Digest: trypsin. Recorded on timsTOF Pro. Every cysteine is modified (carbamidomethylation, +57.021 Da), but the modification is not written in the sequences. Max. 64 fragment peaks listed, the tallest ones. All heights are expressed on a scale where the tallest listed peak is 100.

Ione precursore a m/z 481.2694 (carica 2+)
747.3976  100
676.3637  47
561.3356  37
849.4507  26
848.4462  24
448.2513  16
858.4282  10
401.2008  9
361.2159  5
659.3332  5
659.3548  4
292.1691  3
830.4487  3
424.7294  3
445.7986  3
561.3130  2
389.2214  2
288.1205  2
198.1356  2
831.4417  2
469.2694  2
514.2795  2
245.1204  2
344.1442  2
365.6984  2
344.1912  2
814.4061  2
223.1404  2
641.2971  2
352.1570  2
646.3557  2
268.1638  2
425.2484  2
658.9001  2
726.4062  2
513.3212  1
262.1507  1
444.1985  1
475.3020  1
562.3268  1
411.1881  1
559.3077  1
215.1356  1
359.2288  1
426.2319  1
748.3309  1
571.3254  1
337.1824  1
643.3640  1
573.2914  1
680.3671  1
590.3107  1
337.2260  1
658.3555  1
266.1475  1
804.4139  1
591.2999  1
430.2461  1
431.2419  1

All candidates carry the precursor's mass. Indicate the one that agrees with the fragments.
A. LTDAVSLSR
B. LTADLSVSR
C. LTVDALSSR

The answer is B.

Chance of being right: 0.99
Peak annotations: b2 at 215.1356 | y2-NH3 at 245.1204 | y2 at 262.1507 | b3-H2O at 268.1638 | int TAD at 288.1205 | y3-NH3 at 344.1912 | y3 at 361.2159 | b4 at 401.2008 | y8 2+ at 424.7294 | y4-H2O at 430.2461 | y4 at 448.2513 | b5 at 514.2795 | y5 at 561.3356 | y6-H2O at 658.3555 | y6-NH3 at 659.3332 | y6 at 676.3637 | y7 at 747.3976 | y8-H2O at 830.4487 | y8 at 848.4462